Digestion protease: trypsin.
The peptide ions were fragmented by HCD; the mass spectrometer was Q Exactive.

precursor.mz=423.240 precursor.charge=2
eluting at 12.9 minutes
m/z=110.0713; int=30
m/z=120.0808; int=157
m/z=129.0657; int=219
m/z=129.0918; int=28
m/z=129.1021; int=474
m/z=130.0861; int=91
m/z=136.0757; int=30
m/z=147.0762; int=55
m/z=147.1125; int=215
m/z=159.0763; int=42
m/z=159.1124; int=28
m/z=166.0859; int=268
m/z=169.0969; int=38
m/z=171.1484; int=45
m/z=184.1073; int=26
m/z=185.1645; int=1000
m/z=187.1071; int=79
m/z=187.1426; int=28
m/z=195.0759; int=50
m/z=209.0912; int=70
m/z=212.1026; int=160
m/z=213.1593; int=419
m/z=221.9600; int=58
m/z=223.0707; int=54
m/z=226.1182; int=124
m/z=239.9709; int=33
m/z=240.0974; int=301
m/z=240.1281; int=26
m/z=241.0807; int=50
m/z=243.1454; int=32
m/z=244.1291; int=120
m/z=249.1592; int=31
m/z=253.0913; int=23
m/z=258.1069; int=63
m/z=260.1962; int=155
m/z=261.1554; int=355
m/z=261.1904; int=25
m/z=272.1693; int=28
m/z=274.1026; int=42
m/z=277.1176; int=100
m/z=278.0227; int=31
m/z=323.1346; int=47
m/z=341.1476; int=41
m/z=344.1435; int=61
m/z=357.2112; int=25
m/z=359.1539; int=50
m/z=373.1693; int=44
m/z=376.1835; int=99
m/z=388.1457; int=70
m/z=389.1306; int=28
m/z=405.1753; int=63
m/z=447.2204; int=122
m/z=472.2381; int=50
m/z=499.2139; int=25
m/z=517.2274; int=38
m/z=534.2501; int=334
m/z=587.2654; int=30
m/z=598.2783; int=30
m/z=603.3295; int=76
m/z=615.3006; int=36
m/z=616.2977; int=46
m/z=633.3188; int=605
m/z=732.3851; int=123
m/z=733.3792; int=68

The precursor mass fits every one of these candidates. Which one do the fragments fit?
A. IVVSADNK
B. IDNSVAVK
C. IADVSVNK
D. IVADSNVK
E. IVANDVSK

Answer A: IVVSADNK. Matches (b and y ions) = 8 for A, 2 for B, 3 for C, 4 for D and 4 for E.

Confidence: almost certain, 99%
Fragment ions: 129.10 is y1-H2O | 130.09 is y1-NH3 | 147.11 is y1 | 159.08 is int SA | 159.11 is int VS-CO | 169.10 is int VS-H2O | 185.16 is a2 | 187.11 is int VS | 213.16 is b2 | 243.15 is y2-H2O | 244.13 is y2-NH3 | 261.16 is y2 | 274.10 is int SAD | 357.21 is int VVSA | 359.15 is y3-NH3 | 373.17 is int VSAD | 376.18 is y3 | 388.15 is int SADN | 447.22 is y4 | 517.23 is y5-NH3 | 534.25 is y5 | 616.30 is y6-NH3 | 633.32 is y6 | 732.39 is y7